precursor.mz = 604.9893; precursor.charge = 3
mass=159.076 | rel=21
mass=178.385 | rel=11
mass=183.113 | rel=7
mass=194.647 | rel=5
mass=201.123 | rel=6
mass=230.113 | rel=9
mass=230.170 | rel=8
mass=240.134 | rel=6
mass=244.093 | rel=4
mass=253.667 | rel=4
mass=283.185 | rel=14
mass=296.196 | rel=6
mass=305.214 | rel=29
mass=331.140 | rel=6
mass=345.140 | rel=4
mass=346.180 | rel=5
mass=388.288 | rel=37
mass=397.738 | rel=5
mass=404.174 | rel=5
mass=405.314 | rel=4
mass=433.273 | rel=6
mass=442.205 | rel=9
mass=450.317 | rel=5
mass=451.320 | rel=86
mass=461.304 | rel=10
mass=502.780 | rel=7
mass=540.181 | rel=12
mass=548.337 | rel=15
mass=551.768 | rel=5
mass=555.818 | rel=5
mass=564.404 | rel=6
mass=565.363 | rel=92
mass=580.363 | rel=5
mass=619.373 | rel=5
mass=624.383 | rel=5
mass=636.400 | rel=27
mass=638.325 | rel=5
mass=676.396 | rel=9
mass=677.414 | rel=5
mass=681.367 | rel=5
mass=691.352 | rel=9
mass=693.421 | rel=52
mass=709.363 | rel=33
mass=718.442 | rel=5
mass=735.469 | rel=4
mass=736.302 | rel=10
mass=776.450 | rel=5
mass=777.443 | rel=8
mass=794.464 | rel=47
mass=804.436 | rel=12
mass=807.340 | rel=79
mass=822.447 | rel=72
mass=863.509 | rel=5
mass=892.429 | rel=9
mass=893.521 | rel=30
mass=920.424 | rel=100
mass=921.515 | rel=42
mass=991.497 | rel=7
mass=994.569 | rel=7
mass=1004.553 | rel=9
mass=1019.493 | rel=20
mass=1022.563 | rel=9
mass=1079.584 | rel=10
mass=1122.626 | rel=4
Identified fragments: 451.32 -> y1, 565.36 -> y2, 283.19 -> y2^2+, 636.40 -> y3, 693.42 -> y4, 794.46 -> y5, 397.74 -> y5^2+, 540.18 -> b4, 736.30 -> b6, 807.34 -> b7, 404.17 -> b7^2+, 920.42 -> b8, 1019.49 -> b9, 548.34 -> y2-NH3, 619.37 -> y3-NH3, 676.40 -> y4-NH3, 777.44 -> y5-NH3, 442.21 -> b4-H3PO4, 638.33 -> b6-H3PO4, 709.36 -> b7-H3PO4, 822.45 -> b8-H3PO4, 921.52 -> b9-H3PO4, 1022.56 -> b10-H3PO4, 551.77 -> b10-H2O^2+, 1079.58 -> b11-H3PO4, 892.43 -> a8, 991.50 -> a9, 159.08 -> int. TG, 183.11 -> int. VT-H2O, 201.12 -> int. VT, 230.11 -> int. TGA, 305.21 -> intact tag
Candidate: [Acetyl]-S[Phospho]SSRPVALVTGANK[TMTpro], probability 0.55; else [Acetyl]-SS[Phospho]SRPVALVTGANK[TMTpro], probability 0.20; else [Acetyl]-SSS[Phospho]RPVALVTGANK[TMTpro], probability 0.20
Positional isomers that this scan does not fully resolve.
Protein: Carbonyl reductase [NADPH] 1 (Cbr1, P48758)
Protein positions: 2-15
Protein's organism: Mus musculus
Measured neutral mass: 1811.946 Da

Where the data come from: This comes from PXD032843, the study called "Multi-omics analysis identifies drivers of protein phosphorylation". organism=Mus musculus. Recorded for this sample: strain: Collaborative Cross strains (mixed in multiplex); material: kidney; treatment: fasted 6 hours; extract: Fe-NTA phosphopeptide enrichment; multiplexed samples: male and female mice of 58 Collaborative Cross strains plus pooled reference. Protein digestion was performed with trypsin. MS2 fragmentation method: HCD.